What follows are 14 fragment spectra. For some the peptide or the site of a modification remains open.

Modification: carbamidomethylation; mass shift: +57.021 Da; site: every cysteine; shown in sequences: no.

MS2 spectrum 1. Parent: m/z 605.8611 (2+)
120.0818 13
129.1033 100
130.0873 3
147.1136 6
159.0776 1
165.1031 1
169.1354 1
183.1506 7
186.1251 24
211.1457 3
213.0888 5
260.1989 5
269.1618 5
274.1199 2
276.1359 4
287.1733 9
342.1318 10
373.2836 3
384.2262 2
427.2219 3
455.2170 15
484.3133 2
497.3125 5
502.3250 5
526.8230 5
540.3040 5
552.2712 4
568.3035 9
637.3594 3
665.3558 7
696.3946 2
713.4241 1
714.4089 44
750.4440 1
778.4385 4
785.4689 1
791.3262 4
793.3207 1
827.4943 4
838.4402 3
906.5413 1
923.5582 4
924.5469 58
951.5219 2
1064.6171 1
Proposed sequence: TGKPIPDQ(+0.98)LLK (0.99)
Calculated mass: 1209.6969 Da
Share of listed intensity explained: 87%
Protein match: 3-hydroxyanthranilate 3,4-dioxygenase (HAAO, P46952)
Location: 156-166
Organism: Homo sapiens
Peak identities:
mz,ion
129.1033,y(1)-H2O
924.5469,y(8)
714.4089,y(6)
186.1251,int(GK)
455.2170,int(IPDQ(+0.98))
342.1318,int(PDQ(+0.98))
287.1733,b(3)
568.3035,int(PDQ(+0.98)LL)
183.1506,int(PI-CO)
665.3558,int(PIPDQ(+0.98)L)
147.1136,y(1)
497.3125,b(5)
502.3250,y(4)
269.1618,b(3)-H2O
213.0888,int(PD)
260.1989,y(2)
526.8230,y(9)²⁺
552.2712,int(PIPDQ(+0.98))
827.4943,y(7)
130.0873,y(1)-NH3
373.2836,y(3)
838.4402,b(8)
211.1457,int(PI)
951.5219,b(9)
696.3946,y(6)-H2O
384.2262,b(4)
484.3133,y(4)-H2O
159.0776,b(2)
906.5413,y(8)-H2O

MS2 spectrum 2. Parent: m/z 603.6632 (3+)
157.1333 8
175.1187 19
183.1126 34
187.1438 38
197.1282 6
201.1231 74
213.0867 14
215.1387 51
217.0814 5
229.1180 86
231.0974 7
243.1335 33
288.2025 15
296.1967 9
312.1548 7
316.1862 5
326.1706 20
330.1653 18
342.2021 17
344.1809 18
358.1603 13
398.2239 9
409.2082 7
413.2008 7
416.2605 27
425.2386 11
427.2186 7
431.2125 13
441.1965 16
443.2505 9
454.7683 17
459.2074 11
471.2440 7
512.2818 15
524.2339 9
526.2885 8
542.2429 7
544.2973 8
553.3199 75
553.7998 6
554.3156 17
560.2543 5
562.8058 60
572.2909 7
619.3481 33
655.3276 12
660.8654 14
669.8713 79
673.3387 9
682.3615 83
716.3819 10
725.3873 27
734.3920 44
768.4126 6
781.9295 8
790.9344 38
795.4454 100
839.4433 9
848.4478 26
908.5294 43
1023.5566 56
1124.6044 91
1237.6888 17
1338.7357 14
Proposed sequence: no peptide assigned

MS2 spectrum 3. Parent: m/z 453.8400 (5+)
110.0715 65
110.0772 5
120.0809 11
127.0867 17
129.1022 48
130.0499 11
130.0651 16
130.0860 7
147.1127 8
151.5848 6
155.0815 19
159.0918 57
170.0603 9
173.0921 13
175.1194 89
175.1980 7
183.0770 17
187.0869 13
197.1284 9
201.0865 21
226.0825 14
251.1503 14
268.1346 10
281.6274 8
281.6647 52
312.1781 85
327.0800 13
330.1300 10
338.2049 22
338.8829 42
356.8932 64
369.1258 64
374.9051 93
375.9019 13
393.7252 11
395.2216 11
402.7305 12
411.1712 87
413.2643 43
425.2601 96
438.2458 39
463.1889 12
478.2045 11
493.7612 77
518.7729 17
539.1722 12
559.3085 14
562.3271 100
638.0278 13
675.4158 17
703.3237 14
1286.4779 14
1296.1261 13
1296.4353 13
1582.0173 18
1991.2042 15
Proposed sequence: GPAHDKLWNQLEAEIHLHR picked at isotope +1 (0.90)
Calculated mass: 2263.1610 Da
Share of listed intensity explained: 52%
Protein match: Golgi-associated PDZ and coiled-coil motif-containing protein (GOPC, Q9HD26)
Location: 230-248
Organism: Homo sapiens
Peak identities:
mz,ion
562.3271,y(4)
425.2601,y(3)
175.1194,y(1)
312.1781,y(2)
493.7612,y(8)-H2O²⁺
110.0715,immonium H
159.0918,immonium W
281.6647,y(4)²⁺
438.2458,y(7)²⁺
338.2049,y(5)²⁺
201.0865,int(EA)
155.0815,b(2)
127.0867,a(2)
183.0770,int(EA-H2O)
251.1503,int(IH)
559.3085,y(9)²⁺
173.0921,int(EA-CO)
402.7305,y(6)²⁺
478.2045,b(5)
393.7252,y(6)-H2O²⁺
330.1300,int(EAE)

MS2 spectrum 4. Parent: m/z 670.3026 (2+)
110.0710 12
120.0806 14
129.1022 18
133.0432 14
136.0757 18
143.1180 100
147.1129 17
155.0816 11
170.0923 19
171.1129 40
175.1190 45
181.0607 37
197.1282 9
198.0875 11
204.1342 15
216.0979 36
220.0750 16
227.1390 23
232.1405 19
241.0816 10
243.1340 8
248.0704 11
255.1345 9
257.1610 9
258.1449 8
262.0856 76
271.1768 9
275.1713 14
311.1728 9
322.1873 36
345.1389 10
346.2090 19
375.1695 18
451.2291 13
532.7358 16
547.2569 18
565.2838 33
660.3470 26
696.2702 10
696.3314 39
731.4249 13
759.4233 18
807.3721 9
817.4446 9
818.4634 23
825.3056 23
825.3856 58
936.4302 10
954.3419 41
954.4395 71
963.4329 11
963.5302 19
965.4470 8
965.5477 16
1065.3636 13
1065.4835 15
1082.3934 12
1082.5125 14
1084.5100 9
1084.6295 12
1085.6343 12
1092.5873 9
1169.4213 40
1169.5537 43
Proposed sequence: GISQEQ(+0.98)MNEFR (0.65) / GISQ(+0.98)EQMNEFR (0.25) / GISQEQMN(+0.98)EFR (0.10)
The doubt is over which residue is modified.
Protein match: Alpha-actinin-1 (ACTN1, P12814)
Location: 742-752
Organism: Homo sapiens
Peak identities under the best match:
mz,ion
143.1180,a(2)
175.1190,y(1)
171.1129,b(2)
322.1873,y(2)
547.2569,y(4)-H2O
120.0806,immonium F
451.2291,y(3)
345.1389,int(SQE)
258.1449,b(3)

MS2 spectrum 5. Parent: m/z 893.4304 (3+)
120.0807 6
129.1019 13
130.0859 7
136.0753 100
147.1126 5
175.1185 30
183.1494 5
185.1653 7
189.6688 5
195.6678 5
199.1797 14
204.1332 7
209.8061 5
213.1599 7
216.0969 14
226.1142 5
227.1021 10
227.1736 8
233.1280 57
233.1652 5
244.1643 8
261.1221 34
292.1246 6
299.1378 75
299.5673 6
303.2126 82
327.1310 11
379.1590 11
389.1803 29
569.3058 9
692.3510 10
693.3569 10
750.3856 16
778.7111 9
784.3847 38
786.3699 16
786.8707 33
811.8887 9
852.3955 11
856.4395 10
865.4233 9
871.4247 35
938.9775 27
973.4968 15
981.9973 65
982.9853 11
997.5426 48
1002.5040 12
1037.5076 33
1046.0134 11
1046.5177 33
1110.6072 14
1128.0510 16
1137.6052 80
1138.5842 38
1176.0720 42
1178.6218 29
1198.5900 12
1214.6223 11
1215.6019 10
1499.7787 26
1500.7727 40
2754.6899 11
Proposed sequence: YYPYQSFQTPQHPSFLFQDKR picked at isotope +1 (0.85)
Calculated mass: 2676.2761 Da
Share of listed intensity explained: 64%
Protein match: Galectin-3-binding protein (LGALS3BP, Q08380)
Location: 455-475
Organism: Homo sapiens
Peak identities:
mz,ion
136.0753,immonium Y
303.2126,y(2)
1137.6052,y(9)
299.1378,a(2)
981.9973,y(16)²⁺
233.1280,int(YP-CO)
1176.0720,y(19)²⁺
1500.7727,y(12) M+1
784.3847,y(19)³⁺
261.1221,int(YP)
1037.5076,y(17)-NH3²⁺
1046.5177,y(17)²⁺ M+1
175.1185,y(1)
389.1803,int(PYQ)
1499.7787,y(12)
750.3856,y(12)²⁺
973.4968,y(16)-NH3²⁺
216.0969,int(QS)
1046.0134,y(17)²⁺
379.1590,int(YQS)
327.1310,b(2)
693.3569,y(5)
856.4395,y(14)-NH3²⁺
569.3058,y(9)²⁺
120.0807,immonium F

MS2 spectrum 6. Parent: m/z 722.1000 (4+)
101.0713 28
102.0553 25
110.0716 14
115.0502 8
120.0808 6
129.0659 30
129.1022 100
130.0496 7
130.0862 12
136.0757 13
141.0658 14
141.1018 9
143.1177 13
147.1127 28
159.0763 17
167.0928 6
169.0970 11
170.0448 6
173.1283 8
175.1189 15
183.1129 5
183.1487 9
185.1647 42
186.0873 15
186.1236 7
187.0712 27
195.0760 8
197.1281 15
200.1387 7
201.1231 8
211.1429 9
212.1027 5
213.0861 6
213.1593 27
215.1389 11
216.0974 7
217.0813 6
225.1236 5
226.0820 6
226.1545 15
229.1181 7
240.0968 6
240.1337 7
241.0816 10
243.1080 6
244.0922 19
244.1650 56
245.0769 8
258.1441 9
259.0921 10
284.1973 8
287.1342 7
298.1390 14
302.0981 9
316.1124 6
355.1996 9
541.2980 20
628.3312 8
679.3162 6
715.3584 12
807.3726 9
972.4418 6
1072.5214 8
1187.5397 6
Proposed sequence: AGGEELDEGVAKDNAKIDGATQSSPAEPK picked at isotope +1 (0.75) / AGGEELDEGVAKDN(+0.98)AKIDGATQSSPAEPK (0.15)
Either deamidation, or the instrument picked a heavier isotope.
Protein match: Leucine-rich repeat flightless-interacting protein 1 (LRRFIP1, Q32MZ4)
Location: 691-719
Organism: Homo sapiens
Peak identities under the best match:
mz,ion
129.1022,y(1)-H2O
244.1650,y(2)
129.0659,b(2)
101.0713,a(2)
147.1127,y(1)
102.0553,immonium E
541.2980,y(5)
244.0922,int(GGE)
186.0873,b(3)
226.1545,y(2)-H2O
298.1390,int(PAE)
130.0862,y(1)-NH3
715.3584,y(7)
302.0981,int(DEG)
355.1996,y(3)-H2O
1072.5214,y(11)
628.3312,y(6)
316.1124,int(GEE)
226.0820,int(GGE-H2O)

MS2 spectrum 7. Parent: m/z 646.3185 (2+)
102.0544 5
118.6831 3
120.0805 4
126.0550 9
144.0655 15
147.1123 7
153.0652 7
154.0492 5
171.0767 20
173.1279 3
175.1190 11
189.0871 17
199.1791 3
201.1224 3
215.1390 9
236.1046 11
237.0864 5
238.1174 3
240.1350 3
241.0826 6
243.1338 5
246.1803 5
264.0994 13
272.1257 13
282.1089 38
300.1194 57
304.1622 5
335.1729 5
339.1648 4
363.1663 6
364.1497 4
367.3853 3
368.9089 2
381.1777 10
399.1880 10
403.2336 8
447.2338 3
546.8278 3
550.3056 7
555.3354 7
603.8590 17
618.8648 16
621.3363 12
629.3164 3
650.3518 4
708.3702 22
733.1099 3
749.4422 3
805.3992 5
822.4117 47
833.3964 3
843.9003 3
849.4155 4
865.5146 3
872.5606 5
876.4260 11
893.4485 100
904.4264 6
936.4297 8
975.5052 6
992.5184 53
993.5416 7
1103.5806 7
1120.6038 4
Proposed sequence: (+42.01)-EQVANSAFVER (0.99)
Calculated mass: 1290.6204 Da
Share of listed intensity explained: 59%
Peak identities:
mz,ion
893.4485,y(8)
300.1194,b(2)
992.5184,y(9)
822.4117,y(7)
282.1089,b(2)-H2O
708.3702,y(6)
144.0655,a(1)
272.1257,a(2)
621.3363,y(5)
175.1190,y(1)
876.4260,y(8)-NH3
381.1777,b(3)-H2O
399.1880,b(3)
403.2336,y(3)
304.1622,y(2)
102.0544,immonium E
120.0805,immonium F

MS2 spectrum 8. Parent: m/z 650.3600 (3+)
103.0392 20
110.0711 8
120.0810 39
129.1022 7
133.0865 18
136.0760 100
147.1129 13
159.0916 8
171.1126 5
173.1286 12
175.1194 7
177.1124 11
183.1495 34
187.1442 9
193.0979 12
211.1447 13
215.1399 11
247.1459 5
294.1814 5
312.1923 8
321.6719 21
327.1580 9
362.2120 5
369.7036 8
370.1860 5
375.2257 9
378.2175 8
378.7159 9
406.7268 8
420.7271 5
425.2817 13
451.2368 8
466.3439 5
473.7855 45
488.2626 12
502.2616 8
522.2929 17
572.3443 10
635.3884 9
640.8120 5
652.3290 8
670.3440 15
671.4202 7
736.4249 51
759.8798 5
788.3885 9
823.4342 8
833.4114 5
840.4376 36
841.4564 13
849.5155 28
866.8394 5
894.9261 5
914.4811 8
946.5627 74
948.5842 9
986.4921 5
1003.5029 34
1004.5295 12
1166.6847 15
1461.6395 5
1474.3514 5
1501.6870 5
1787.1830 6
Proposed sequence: (+42.01)-KHSQFIGYPITLFVEK (0.99)
Calculated mass: 1948.0458 Da
Share of listed intensity explained: 64%
Peak identities:
mz,ion
136.0760,immonium Y
946.5627,y(8)
736.4249,y(6)
473.7855,y(8)²⁺
120.0810,immonium F
840.4376,b(7)
183.1495,int(PI-CO)
1003.5029,b(8)
849.5155,y(7)
522.2929,y(4)
147.1129,y(1)
211.1447,int(PI)
215.1399,int(IT)
572.3443,int(PITLF)
187.1442,int(IT-CO)
635.3884,y(5)
375.2257,y(3)
327.1580,b(5)-NH3²⁺
312.1923,int(PIT)
502.2616,b(8)²⁺
652.3290,b(5)-H2O
110.0711,immonium H
129.1022,y(1)-H2O
294.1814,int(PIT-H2O)
420.7271,b(7)²⁺
247.1459,int(FV)
171.1126,b(1)

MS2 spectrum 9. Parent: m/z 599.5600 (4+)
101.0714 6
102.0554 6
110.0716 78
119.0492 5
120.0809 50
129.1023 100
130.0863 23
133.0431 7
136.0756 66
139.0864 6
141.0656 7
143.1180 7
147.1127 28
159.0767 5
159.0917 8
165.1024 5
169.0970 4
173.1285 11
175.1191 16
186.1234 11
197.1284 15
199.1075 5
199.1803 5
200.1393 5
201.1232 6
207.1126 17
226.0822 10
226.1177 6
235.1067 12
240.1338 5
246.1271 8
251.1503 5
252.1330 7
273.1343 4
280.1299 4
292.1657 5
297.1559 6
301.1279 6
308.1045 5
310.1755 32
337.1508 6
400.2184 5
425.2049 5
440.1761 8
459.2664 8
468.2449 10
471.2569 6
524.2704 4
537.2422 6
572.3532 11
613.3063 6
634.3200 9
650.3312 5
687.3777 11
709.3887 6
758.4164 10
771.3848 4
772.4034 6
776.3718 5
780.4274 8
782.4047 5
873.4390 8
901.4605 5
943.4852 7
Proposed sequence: (-17.03)-QLKDKADFCIIHYAGKVDYK (0.90)
Calculated mass: 2394.2042 Da
Share of listed intensity explained: 67%
Peak identities:
mz,ion
129.1023,y(1)-H2O
110.0716,immonium H
136.0756,immonium Y
120.0809,immonium F
310.1755,y(2)
147.1127,y(1)
130.0863,y(1)-NH3
207.1126,b(2)-H2O
197.1284,a(2)
235.1067,int(YA)
186.1234,int(GK)
468.2449,b(4)
780.4274,y(7)
133.0431,immonium C(cam)
943.4852,y(8)
709.3887,y(6)
301.1279,int(HY)
101.0714,immonium Q
251.1503,int(IH)
308.1045,int(FC)
425.2049,y(3)
292.1657,y(2)-H2O
782.4047,b(7)
400.2184,int(GKVD)
200.1393,int(KA)
524.2704,y(4)
273.1343,int(HY-CO)

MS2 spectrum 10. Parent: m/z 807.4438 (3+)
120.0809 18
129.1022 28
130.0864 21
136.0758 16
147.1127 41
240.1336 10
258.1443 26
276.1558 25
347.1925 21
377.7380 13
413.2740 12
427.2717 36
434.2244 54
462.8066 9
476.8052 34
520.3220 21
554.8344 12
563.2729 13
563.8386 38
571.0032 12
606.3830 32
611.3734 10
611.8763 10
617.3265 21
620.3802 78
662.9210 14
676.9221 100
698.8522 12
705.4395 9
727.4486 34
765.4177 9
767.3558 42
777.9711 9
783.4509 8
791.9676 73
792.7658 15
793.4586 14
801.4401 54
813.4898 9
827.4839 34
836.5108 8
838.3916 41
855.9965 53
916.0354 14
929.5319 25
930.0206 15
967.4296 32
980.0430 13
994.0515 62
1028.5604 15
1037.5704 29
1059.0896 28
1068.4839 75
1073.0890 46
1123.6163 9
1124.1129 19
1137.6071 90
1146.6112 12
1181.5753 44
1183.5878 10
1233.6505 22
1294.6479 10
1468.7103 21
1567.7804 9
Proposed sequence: RRTLQVVVSSLLTEAGFESAEK (0.99)
Calculated mass: 2419.3071 Da
Share of listed intensity explained: 80%
Protein match: Transcription initiation factor TFIID subunit 8 (TAF8, Q7Z7C8)
Location: 34-55
Organism: Homo sapiens
Peak identities:
mz,ion
676.9221,b(12)²⁺
1137.6071,b(21)²⁺
620.3802,b(11)²⁺
1068.4839,y(10)
791.9676,b(14)²⁺
994.0515,b(18)²⁺
434.2244,y(4)
801.4401,p-H2O³⁺
855.9965,b(16)²⁺
1073.0890,b(20)²⁺
1181.5753,y(11)
767.3558,y(7)
838.3916,y(8)
147.1127,y(1)
563.8386,b(10)²⁺
427.2717,b(7)²⁺
476.8052,b(8)²⁺
727.4486,b(13)²⁺
827.4839,b(15)²⁺
967.4296,y(9)
1037.5704,b(19)²⁺
129.1022,y(1)-H2O
258.1443,y(2)-H2O
276.1558,y(2)
929.5319,b(17)²⁺
347.1925,y(3)
520.3220,b(9)²⁺
1468.7103,y(14)
130.0864,y(1)-NH3
120.0809,immonium F
1028.5604,b(19)-H2O²⁺
377.7380,b(6)²⁺
554.8344,b(10)-H2O²⁺
611.8763,b(11)-H2O²⁺ M+1
611.3734,b(11)-H2O²⁺
1294.6479,y(12)
1567.7804,y(15)
783.4509,b(14)-NH3²⁺
836.5108,b(7)-NH3

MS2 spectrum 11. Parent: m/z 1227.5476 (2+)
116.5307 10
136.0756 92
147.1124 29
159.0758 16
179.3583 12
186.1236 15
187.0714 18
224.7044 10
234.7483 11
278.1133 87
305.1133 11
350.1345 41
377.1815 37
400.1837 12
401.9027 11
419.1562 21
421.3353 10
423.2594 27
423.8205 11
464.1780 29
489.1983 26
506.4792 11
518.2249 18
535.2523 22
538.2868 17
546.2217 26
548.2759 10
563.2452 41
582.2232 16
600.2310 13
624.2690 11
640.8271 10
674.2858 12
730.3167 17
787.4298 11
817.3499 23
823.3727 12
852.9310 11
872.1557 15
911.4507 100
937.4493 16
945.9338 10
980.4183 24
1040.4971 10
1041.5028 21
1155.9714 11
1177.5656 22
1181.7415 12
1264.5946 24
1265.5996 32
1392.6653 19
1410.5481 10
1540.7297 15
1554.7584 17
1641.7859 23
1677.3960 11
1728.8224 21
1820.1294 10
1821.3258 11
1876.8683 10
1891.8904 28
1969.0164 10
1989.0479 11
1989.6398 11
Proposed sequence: GEYNVYSTFQSHEPEFDYLK picked at isotope +1 (0.90)
Calculated mass: 2452.0859 Da
Share of listed intensity explained: 49%
Peak identities:
mz,ion
911.4507,y(7)
136.0756,immonium Y
350.1345,b(3)
563.2452,b(5)
377.1815,int(YNV)
1265.5996,y(10) M+1
464.1780,b(4)
147.1124,y(1)
423.2594,y(3)
546.2217,b(5)-NH3
489.1983,int(PEFD)
1264.5946,y(10)
1177.5656,y(9)
535.2523,a(5)
1041.5028,y(8) M+1
187.0714,b(2)
538.2868,y(4)
159.0758,a(2)
945.9338,y(15)²⁺
1040.4971,y(8)

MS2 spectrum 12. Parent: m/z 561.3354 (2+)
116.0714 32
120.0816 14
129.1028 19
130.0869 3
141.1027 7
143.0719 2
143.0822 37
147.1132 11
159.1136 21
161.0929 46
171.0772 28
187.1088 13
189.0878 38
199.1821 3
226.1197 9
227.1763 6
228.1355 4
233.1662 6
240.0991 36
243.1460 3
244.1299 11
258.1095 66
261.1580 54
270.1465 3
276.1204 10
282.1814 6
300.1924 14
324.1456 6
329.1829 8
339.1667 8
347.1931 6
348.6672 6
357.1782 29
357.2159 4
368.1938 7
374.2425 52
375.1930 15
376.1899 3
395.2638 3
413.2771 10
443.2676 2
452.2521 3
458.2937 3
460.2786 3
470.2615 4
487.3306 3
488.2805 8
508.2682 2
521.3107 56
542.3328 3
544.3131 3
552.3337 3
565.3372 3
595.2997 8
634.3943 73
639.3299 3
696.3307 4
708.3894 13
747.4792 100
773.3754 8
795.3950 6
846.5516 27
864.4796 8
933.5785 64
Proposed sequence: STSVILFLNK (0.99)
Calculated mass: 1120.6492 Da
Share of listed intensity explained: 77%
Protein match: Guanine nucleotide-binding protein subunit alpha-15 (GNA15, P30679)
Location: 269-278
Organism: Homo sapiens
Peak identities:
mz,ion
747.4792,y(6)
634.3943,y(5)
258.1095,b(3)-H2O
933.5785,y(8)
521.3107,y(4)
261.1580,y(2)
374.2425,y(3)
161.0929,a(2)
189.0878,b(2)
357.1782,b(4)-H2O
171.0772,b(2)-H2O
846.5516,y(7)
159.1136,int(SV-CO)
129.1028,y(1)-H2O
375.1930,b(4)
300.1924,int(SVI)
120.0816,immonium F
187.1088,int(SV)
244.1299,y(2)-NH3
147.1132,y(1)
276.1204,b(3)
413.2771,int(SVIL)
488.2805,b(5)
282.1814,int(SVI-H2O)
227.1763,int(IL)
347.1931,a(4)
470.2615,b(5)-H2O
228.1355,int(LN)
357.2159,y(3)-NH3
460.2786,a(5)
243.1460,y(2)-H2O
199.1821,int(IL-CO)
552.3337,p-H2O²⁺
130.0869,y(1)-NH3
487.3306,int(ILFL)
458.2937,y(8)-H2O²⁺

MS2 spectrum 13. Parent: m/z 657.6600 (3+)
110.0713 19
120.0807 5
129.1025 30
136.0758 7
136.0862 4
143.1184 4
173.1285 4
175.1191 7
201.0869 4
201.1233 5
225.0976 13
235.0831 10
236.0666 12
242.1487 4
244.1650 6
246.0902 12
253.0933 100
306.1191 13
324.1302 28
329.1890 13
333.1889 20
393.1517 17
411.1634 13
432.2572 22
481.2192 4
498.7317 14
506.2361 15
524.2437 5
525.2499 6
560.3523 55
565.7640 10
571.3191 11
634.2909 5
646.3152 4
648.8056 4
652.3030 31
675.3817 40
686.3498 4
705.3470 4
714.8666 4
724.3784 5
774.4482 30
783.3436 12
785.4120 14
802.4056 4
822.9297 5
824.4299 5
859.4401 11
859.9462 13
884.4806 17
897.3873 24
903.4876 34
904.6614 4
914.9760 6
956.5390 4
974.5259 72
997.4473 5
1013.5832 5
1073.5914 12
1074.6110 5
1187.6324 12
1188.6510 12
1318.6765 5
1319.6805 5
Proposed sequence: DHASIQMNVAEVDKVTGR picked at isotope +1 (0.75) / DHASIQMN(+0.98)VAEVDKVTGR (0.10)
Protein match: Small ribosomal subunit protein eS21 (RPS21, P63220)
Location: 28-45
Organism: Homo sapiens
Peak identities under the best match:
mz,ion
253.0933,b(2)
974.5259,y(9)
560.3523,y(5)
675.3817,y(6)
903.4876,y(8)
652.3030,b(6)
774.4482,y(7)
324.1302,b(3)
897.3873,b(8)
432.2572,y(4)
333.1889,y(3)
110.0713,immonium H
393.1517,b(4)-H2O
506.2361,b(5)-H2O
498.7317,b(9)²⁺
306.1191,b(3)-H2O
411.1634,b(4)
225.0976,a(2)
859.9462,y(16)²⁺ M+1
329.1890,y(6)-H2O²⁺
783.3436,b(7)
246.0902,int(MN)
1073.5914,y(10)
1187.6324,y(11)
859.4401,y(16)²⁺
235.0831,b(2)-H2O
175.1191,y(1)
525.2499,b(10)-H2O²⁺
1319.6805,y(12) M+1
201.1233,int(SI)
634.2909,b(6)-H2O
524.2437,b(5)
1318.6765,y(12)
173.1285,int(SI-CO)
201.0869,int(AE)
714.8666,y(13)-H2O²⁺
242.1487,int(IQ)

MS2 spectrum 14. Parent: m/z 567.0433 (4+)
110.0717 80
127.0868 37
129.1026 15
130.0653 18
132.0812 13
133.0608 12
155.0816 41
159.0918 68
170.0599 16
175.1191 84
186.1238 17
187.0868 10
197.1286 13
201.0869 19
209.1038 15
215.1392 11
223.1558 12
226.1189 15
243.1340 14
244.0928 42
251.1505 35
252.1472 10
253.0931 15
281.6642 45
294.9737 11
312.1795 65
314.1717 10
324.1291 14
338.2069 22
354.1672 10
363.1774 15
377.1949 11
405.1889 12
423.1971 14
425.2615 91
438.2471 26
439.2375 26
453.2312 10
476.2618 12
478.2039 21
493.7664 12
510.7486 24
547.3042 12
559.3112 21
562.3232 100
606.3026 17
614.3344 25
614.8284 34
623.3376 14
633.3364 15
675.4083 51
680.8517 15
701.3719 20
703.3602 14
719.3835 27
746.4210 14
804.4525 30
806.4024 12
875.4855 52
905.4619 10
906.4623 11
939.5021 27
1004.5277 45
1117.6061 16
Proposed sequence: GPAHDKLWN(+0.98)QLEAEIHLHR (0.98)
Calculated mass: 2264.1450 Da
Share of listed intensity explained: 81%
Protein match: Golgi-associated PDZ and coiled-coil motif-containing protein (GOPC, Q9HD26)
Location: 230-248
Organism: Homo sapiens
Peak identities:
mz,ion
562.3232,y(4)
425.2615,y(3)
175.1191,y(1)
110.0717,immonium H
159.0918,immonium W
312.1795,y(2)
875.4855,y(7)
675.4083,y(5)
281.6642,y(4)²⁺
1004.5277,y(8)
244.0928,int(N(+0.98)Q)
155.0816,b(2)
127.0868,a(2)
251.1505,int(IH)
614.8284,y(10)-NH3²⁺
804.4525,y(6)
719.3835,b(7)
438.2471,y(7)²⁺
614.3344,y(10)-H2O²⁺
510.7486,b(9)²⁺
338.2069,y(5)²⁺
559.3112,y(9)²⁺
478.2039,b(5)
701.3719,b(7)-H2O
201.0869,int(EA)
606.3026,b(6)
1117.6061,y(9)
253.0931,int(HD)
680.8517,y(11)²⁺
363.1774,b(4)
209.1038,int(AH)
226.1189,b(3)
324.1291,int(AHD)
243.1340,int(LE)
623.3376,y(10)²⁺
223.1558,int(IH-CO)
493.7664,y(8)-H2O²⁺
906.4623,b(8) M+1
215.1392,int(LE-CO)
905.4619,b(8)
453.2312,b(8)²⁺
314.1717,int(LEA)

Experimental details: The material is from Homo sapiens. The digesting enzyme was trypsin. The spectra were recorded with HCD fragmentation.